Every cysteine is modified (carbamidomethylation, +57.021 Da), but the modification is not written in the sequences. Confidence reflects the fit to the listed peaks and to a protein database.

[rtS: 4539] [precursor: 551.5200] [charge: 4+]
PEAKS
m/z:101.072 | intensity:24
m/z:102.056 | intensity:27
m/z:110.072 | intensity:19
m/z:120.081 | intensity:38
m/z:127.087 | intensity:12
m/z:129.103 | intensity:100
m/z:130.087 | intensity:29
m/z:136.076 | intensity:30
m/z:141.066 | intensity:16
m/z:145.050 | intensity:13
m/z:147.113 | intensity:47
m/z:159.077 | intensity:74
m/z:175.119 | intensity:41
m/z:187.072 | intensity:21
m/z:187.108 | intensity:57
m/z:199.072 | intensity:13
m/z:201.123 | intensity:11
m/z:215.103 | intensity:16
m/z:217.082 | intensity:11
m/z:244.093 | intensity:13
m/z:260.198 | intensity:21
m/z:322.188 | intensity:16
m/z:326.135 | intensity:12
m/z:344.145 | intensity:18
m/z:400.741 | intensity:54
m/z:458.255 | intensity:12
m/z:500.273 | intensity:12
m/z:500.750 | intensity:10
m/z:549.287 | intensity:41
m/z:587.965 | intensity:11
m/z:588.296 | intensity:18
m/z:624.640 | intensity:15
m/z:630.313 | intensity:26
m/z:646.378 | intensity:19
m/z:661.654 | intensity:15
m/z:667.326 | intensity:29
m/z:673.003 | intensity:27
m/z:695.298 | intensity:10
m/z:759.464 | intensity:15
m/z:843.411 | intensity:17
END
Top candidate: DAQQDARDKMEDIERQVR
Posterior probability: 90%
Elemental formula: C87H147N31O34S
Theoretical neutral mass: 2202.0447 Da
Matched intensity: 36%
Bonds covered: 7 of 17
Protein match: Structural maintenance of chromosomes protein 3 (SMC3, Q9UQE7)
Residues: 258-275
Species: Homo sapiens
Measured neutral mass: 2202.051 Da
Residues whose order the peaks leave open: D1-A2, Q4-D5, A6-K9, M10-E11, I13-V17
Fragment assignments:
Q immonium: 101.072
E immonium: 102.056
a(2): 159.077
y(1): 175.119
b(2): 187.072
y(6)++: 400.741
y(7)++: 458.255
y(13)+++: 549.287
y(9)++: 588.296
y(15)+++: 630.313
y(16)+++: 673.003

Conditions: The sample was sourced from Homo sapiens. Conditions of this sample: material: peripheral blood mononuclear cells; treatment: untreated control; extract: nuclear proteins; method: Q Exactive LC-MS/MS. The peptides result from digestion with trypsin. Which fragmentation method? HCD.